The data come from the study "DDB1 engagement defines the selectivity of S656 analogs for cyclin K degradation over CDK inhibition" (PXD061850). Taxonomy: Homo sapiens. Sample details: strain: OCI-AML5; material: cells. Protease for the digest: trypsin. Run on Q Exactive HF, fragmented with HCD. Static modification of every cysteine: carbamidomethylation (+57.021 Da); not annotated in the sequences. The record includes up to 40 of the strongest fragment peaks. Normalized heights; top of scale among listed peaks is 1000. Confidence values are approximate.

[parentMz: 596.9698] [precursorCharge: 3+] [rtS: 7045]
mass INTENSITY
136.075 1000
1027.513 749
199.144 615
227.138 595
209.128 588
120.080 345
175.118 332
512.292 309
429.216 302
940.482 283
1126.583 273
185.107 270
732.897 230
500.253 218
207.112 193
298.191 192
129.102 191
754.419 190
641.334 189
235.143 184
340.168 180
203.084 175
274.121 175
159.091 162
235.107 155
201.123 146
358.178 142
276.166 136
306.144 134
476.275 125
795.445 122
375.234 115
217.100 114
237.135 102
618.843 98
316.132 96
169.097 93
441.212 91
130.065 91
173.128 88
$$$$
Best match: [Delta:H(2)C(2)]-ISMAAYVSGELEHVTR
Estimated probability: 0.90
Modifications: an acetaldehyde adduct on the N-terminus
Precursor mass error: -0.0 ppm
Intensity explained: 75%
Backbone bonds with an ion: 13 of 15
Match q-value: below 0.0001
Source protein: ATP-dependent 6-phosphofructokinase, liver type (PFKL, P17858)
Precursor neutral mass: 1787.888 Da
Residues whose order the peaks leave open: I1-S2, G9-E10
Fragment matches:
imm Y: 136.075
VT-CO internal: 173.128
y1: 175.118
a2: 199.144
VT internal: 201.123
MA internal: 203.084
AY-CO internal: 207.112
b2-H2O: 209.128
b2: 227.138
AY internal: 235.107
HV internal: 237.135
MAA internal: 274.121
y2: 276.166
AAY internal: 306.144
b3-H2O: 340.168
b3: 358.178
y3: 375.234
b4: 429.216
b5: 500.253
y4: 512.292
y5: 641.334
y6: 754.419
y8: 940.482
y9: 1027.513
y10: 1126.583